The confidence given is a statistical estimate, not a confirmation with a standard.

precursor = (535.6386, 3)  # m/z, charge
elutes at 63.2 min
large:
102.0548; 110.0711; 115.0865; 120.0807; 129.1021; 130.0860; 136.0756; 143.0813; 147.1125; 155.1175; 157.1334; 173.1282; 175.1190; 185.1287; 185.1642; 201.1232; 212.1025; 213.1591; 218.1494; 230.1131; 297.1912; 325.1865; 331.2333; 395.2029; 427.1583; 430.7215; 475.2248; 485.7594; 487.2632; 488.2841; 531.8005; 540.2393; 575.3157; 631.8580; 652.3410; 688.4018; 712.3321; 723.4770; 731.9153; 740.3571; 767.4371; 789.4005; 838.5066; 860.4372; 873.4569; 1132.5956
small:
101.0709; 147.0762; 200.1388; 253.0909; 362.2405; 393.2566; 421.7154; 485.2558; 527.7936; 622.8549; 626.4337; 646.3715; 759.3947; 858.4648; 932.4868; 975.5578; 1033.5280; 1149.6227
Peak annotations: [(110.0711, "Imm-H"), (115.0865, "a2"), (129.1021, "y1-H2O"), (130.0860, "y1-NH3"), (143.0813, "b2"), (147.1125, "y1"), (157.1334, "LA-CO internal"), (185.1287, "LA internal"), (185.1642, "VL-CO internal"), (200.1388, "y2-H2O"), (201.1232, "y2-NH3"), (212.1025, "b3-H2O"), (213.1591, "VL internal"), (218.1494, "y2"), (230.1131, "b3"), (253.0909, "HD internal"), (325.1865, "b4-H2O"), (331.2333, "y3"), (362.2405, "y7++"), (427.1583, "SSHD internal"), (488.2841, "y9++"), (531.8005, "y10++"), (575.3157, "y11++"), (622.8549, "y12-H2O++"), (631.8580, "y12++"), (688.4018, "y13++"), (723.4770, "y7"), (731.9153, "y14++"), (767.4371, "y15++"), (838.5066, "y8"), (975.5578, "y9"), (1132.5956, "y11-NH3"), (1149.6227, "y11")]
Likeliest peptide: AASILSSHDPPVVLAK (very high, 99%)
Mods: none
Molecular formula: C72H121N19O22
Calculated mass: 1603.8934 Da
Precursor error: +0.4 ppm
Intensity explained: 65%
Cleavages seen: 12 of 15
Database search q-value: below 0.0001
Observed mass: 1603.894 Da

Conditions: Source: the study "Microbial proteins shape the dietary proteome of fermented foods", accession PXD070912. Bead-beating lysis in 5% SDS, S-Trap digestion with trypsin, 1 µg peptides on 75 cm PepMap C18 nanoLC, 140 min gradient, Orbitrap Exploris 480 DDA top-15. Digestion of the proteins employed trypsin. Spectra were acquired by HCD fragmentation; the instrument was Orbitrap Exploris 480.